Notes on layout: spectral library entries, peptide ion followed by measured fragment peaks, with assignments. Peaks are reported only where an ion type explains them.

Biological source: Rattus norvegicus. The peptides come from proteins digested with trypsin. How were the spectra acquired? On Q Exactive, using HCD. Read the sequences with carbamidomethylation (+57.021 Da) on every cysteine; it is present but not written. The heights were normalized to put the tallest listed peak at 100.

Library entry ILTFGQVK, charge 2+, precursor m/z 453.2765
[147.113,26%] y1
[158.092,11%] int GQ-CO
[186.088,18%] int GQ
[187.144,9%] int LT-CO
[197.129,5%] int LT-H2O
[199.181,88%] a2
[215.139,8%] int LT
[221.127,19%] int TF-CO
[227.176,27%] b2
[228.133,4%] int QV
[246.181,13%] y2
[249.123,13%] int TF
[285.156,10%] int GQV
[310.209,4%] b3-H2O
[333.155,13%] int FGQ
[356.227,6%] y3-H2O
[357.217,4%] y3-NH3
[374.238,7%] y3
[431.262,28%] y4
[434.202,16%] int TFGQ
[578.326,27%] y5
[679.376,100%] y6
[774.446,9%] y7-H2O
[792.454,31%] y7
Probability correct: 99%

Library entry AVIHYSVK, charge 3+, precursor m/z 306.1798
[143.118,100%] a2
[147.113,70%] y1
[171.113,12%] b2
[246.181,14%] y2
[317.172,15%] y5++
[333.214,24%] y3
[350.219,10%] int VIH
[370.149,9%] int HYS-H2O
[373.712,6%] y6++
[388.163,15%] int HYS
[414.211,7%] int IHY
[487.227,9%] int HYSV
[496.274,47%] y4
[633.333,40%] y5
[746.420,7%] y6
Probability correct: 99%